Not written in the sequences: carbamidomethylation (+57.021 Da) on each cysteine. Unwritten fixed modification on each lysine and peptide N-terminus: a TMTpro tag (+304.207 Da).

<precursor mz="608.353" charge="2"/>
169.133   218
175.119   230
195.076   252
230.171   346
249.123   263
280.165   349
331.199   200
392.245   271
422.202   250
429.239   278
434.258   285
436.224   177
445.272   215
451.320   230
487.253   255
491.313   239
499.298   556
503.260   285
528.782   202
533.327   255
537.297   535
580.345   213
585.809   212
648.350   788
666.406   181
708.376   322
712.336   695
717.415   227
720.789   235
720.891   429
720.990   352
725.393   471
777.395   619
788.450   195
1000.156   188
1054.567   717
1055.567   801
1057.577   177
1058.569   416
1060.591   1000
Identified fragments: {"175.119": "y1 +R", "499.298": "y5", "725.393": "y7 +PE", "392.245": "b1 +S", "491.313": "b2 +V", "717.415": "b4 +PE", "788.450": "b5 +A"}
Possible sequences:
* SVPEAPVGR	99%
Mods: only the fixed ones
Chemical formula: C47[13C]7H91N13[15N]2O16
Monoisotopic mass: 1214.6944 Da
Protein match: Immunoglobulin superfamily member 8 (IGSF8, Q969P0)
Location: 205-213
Species: Homo sapiens

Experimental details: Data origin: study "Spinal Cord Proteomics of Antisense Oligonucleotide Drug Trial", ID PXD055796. Sample source (organism): Homo sapiens. Conditions of this sample: run type: fraction series; material: spinal cord tissue; extract: high-pH reversed-phase peptide fraction; fraction: 62. Cleaved with trypsin. These are HCD spectra acquired on Orbitrap Astral.